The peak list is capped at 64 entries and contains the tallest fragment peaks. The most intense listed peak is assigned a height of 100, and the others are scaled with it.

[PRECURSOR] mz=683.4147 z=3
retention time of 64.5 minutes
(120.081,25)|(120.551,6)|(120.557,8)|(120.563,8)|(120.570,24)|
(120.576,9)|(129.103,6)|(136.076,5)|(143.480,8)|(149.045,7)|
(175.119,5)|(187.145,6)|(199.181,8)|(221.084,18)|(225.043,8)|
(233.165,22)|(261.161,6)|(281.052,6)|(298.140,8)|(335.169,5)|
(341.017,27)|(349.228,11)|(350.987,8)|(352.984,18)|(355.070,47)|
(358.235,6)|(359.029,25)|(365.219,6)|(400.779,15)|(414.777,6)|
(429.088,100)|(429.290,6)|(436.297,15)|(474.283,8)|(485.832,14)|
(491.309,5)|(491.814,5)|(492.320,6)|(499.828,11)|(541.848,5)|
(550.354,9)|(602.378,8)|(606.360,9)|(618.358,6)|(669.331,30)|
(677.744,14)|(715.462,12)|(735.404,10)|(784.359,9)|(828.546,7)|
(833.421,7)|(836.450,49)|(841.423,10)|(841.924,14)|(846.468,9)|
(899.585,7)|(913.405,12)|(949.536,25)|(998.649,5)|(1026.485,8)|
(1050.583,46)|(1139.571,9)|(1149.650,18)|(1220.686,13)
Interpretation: ARVFKLIAVTITEIQAFK
Est. probability: 99%
Mods: none | Formula: C97H162N24O24 | Explained intensity: 35% | Bonds covered: 11 of 17 | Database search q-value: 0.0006 | Organism: Caenorhabditis elegans | Neutral mass: 2047.222 Da | Order taken from the database: A1-F4, I14-Q15, A16-K18
Assigned peaks:
mz,ion
365.219,y3 +AFK
606.360,y5 +IQ
735.404,y6 +E
836.450,y7 +T
949.536,y8 +I
1050.583,y9 +T
1149.650,y10 +V
1220.686,y11 +A
474.283,b4
602.378,b5 +K
715.462,b6 +L
358.235,b6²⁺
828.546,b7 +I
414.777,b7²⁺
899.585,b8 +A
998.649,b9 +V
499.828,b9²⁺
550.354,b10²⁺ +T
129.103,y1-H2O
349.228,b6-H2O²⁺
677.744,precursor-NH3³⁺
120.081,immonium F

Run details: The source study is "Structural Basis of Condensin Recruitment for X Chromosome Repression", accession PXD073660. Sample source (organism): Caenorhabditis elegans. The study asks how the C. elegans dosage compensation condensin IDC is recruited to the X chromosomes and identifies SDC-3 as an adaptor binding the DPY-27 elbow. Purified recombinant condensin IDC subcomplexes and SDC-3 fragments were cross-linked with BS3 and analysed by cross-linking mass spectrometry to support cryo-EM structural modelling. Recorded for this sample: treatment: BS3 cross-linking; dose: 0.5 mM BS3; extract: in-gel trypsin digest of cross-linked bands. Digestion enzyme: trypsin. Run on Orbitrap Ascend.